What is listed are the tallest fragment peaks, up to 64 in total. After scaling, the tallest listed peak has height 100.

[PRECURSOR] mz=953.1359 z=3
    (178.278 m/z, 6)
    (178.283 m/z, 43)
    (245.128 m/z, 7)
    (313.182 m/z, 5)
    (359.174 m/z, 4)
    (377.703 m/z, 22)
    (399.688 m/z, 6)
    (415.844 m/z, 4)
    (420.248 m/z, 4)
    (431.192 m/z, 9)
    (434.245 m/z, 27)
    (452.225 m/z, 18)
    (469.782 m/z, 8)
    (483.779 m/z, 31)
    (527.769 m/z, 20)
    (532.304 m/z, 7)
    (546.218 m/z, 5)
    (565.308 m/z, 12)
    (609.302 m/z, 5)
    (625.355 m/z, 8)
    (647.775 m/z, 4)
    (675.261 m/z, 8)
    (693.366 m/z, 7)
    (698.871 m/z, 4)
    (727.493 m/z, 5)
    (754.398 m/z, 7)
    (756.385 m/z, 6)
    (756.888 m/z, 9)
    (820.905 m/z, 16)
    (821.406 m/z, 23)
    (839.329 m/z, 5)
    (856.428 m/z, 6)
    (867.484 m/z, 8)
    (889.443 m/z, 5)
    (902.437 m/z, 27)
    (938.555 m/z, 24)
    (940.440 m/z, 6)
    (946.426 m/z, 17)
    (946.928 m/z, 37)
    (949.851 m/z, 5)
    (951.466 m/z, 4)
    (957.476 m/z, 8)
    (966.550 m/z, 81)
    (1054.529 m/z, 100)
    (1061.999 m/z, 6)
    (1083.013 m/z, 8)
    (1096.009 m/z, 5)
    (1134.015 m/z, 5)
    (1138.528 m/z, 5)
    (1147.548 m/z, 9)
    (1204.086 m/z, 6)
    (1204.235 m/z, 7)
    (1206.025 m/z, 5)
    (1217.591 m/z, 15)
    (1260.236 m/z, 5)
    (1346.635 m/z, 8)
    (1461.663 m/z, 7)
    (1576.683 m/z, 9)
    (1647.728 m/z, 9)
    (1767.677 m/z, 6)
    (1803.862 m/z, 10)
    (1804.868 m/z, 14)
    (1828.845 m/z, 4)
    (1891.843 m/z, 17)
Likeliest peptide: RFIAHELVPFADDEYPTYQIGYGR (confident, 99%)
Mods: none | Molecular formula: C133H189N33O38 | Bond coverage: 16 of 23 | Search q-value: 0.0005 | Organism: Bacillus subtilis | Measured neutral mass: 2856.386 Da
Fragment ions:
* 245.128 = int. PF
* 313.182 = b5^2
* 377.703 = b6^2
* 431.192 = int. PFAD
* 434.245 = b7^2
* 452.225 = y4
* 483.779 = b8^2
* 527.769 = y9^2
* 532.304 = b9^2
* 546.218 = int. PFADD
* 565.308 = y5
* 609.302 = y10^2
* 625.355 = b5
* 675.261 = int. PFADDE
* 693.366 = y6
* 698.871 = b12^2
* 754.398 = b6
* 756.385 = b13^2
* 756.888 = b13^2 M+1
* 820.905 = b14^2
* 821.406 = b14^2 M+1
* 856.428 = y7
* 867.484 = b7
* 902.437 = b15^2
* 938.555 = a8
* 946.426 = y16^2
* 946.928 = y16^2 M+1
* 957.476 = y8
* 966.550 = b8
* 1054.529 = y9
* 1083.013 = b18^2
* 1138.528 = b19-NH3^2
* 1217.591 = y10
* 1346.635 = y11
* 1461.663 = y12
* 1576.683 = y13
* 1647.728 = y14
* 1803.862 = b15
* 1804.868 = b15 M+1
* 1891.843 = y16

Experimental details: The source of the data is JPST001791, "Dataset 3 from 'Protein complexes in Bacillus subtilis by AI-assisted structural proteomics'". Organism of origin: Bacillus subtilis subsp. subtilis str. 168. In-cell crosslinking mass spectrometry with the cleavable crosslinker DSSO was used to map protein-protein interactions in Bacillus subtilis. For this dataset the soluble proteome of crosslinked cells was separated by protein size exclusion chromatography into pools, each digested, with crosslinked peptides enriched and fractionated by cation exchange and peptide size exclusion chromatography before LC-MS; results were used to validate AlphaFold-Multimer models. Conditions of this sample: strain: 168; material: cells, soluble proteome; treatment: in-cell crosslinking with DSSO; extract: crosslinked peptides enriched by cation exchange and size exclusion chromatography. The proteins had been digested by trypsin. The instrument was Orbitrap Fusion Lumos.